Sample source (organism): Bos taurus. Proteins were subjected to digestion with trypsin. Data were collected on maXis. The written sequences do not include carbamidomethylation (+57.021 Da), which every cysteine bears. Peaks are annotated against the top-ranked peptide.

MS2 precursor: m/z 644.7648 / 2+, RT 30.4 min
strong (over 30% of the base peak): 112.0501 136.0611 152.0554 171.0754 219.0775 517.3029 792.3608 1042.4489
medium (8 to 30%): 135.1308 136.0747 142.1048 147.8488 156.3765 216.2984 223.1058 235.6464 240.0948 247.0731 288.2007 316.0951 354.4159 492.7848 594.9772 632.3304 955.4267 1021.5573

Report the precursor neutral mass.
First m/z − 1.00728, then × 2: 1287.515 Da.

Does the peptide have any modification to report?
No modification to report.

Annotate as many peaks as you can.
y2 (288.2007), y4 (517.3029), y5 (632.3304), y6 (792.3608), y7 (955.4267), y8 (1042.4489), b2 (247.0731), b3-18 (316.0951), a2 (219.0775), Y immonium (136.0747)

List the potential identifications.
DMSYCDTQLR
Reliability: confident
Alternative assignments: n/a

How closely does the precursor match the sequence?
Using the theoretical m/z of 644.7685, one obtains an error of -5.7 ppm.

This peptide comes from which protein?
5'-nucleotidase, cytosolic IB (NT5C1B, A0ABI0NPF8), residues 469 to 478.